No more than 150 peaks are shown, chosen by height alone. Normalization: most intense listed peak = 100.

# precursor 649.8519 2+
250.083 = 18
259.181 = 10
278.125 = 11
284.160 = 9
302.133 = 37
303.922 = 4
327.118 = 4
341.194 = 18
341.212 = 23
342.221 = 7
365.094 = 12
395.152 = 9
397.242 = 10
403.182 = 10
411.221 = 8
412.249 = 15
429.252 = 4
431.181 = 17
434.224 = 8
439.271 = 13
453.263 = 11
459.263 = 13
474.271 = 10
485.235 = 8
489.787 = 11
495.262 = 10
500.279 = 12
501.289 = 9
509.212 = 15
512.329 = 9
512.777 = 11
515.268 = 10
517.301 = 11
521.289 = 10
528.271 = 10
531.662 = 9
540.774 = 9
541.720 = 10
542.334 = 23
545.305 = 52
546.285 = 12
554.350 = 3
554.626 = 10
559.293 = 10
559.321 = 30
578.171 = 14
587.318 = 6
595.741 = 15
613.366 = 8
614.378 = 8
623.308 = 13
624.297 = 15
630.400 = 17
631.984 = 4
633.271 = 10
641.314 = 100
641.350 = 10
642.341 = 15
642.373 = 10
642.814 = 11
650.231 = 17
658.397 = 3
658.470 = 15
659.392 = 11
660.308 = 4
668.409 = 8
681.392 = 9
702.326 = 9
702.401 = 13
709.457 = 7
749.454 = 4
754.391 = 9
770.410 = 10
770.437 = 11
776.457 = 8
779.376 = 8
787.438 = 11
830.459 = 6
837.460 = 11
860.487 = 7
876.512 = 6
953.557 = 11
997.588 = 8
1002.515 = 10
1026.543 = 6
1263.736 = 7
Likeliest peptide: AFVNLLPIEPGE, tentative, 50%; or something else, tentative, 50%
Observed mass: 1297.689 Da
Assigned peaks: 302.133 y3+; 431.181 y4+; 641.314 y6+; 754.391 y7+; 545.305 b5+; 658.397 b6+; 997.588 b9+; 623.308 y6-H2O+; 528.271 b5-NH3+; 630.400 a6+; 641.350 precursor-NH3++; 474.271 internal FVNL

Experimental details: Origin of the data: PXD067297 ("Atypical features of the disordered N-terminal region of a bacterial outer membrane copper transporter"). Species: Caulobacter vibrioides NA1000. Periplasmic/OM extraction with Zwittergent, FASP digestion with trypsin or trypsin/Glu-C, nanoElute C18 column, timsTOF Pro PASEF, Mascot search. Experimental condition: strain: NA1000; medium: PYE. The proteins were cleaved with trypsin. Spectra were acquired on timsTOF Pro.